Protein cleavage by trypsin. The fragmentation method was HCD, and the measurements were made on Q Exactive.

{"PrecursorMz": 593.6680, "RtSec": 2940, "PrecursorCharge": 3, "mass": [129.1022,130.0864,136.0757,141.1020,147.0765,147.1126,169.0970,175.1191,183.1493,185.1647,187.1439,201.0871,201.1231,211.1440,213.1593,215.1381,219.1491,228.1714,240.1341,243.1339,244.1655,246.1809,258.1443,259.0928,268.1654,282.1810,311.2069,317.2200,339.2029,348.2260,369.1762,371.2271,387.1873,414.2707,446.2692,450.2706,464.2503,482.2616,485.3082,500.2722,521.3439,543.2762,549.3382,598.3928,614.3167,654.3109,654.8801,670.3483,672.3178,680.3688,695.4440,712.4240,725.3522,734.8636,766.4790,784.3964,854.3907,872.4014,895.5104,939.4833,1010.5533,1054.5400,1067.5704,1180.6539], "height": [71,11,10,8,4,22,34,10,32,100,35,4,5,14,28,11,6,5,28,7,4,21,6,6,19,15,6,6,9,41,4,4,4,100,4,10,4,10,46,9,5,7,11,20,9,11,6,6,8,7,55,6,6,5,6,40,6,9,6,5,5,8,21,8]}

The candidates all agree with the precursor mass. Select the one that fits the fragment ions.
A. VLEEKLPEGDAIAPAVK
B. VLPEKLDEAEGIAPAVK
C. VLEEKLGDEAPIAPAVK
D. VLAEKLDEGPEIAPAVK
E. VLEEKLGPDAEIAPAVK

Final answer: C, VLEEKLGDEAPIAPAVK.

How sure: 99%
Identified fragments: 129.1022 y1-H2O, 130.0864 y1-NH3, 141.1020 int(AP-CO), 147.1126 y1, 169.0970 int(AP), 183.1493 int(PI-CO), 185.1647 a2, 201.0871 int(EA), 211.1440 int(PI), 213.1593 b2, 215.1381 int(LE-CO), 228.1714 y2-H2O, 240.1341 int(APA), 243.1339 int(LE), 246.1809 y2, 258.1443 int(EK), 259.0928 int(EE), 268.1654 int(PAV), 282.1810 int(API), 317.2200 y3, 339.2029 int(APAV), 348.2260 y7++, 369.1762 int(EEK-H2O), 371.2271 int(EKL), 387.1873 int(EEK), 414.2707 y4, 450.2706 int(PIAPA), 485.3082 y5, 500.2722 int(LEEK), 549.3382 int(PIAPAV), 598.3928 y6, 654.8801 y13++, 695.4440 y7, 712.4240 b6, 766.4790 y8, 1010.5533 y10, 1067.5704 y11, 1180.6539 y12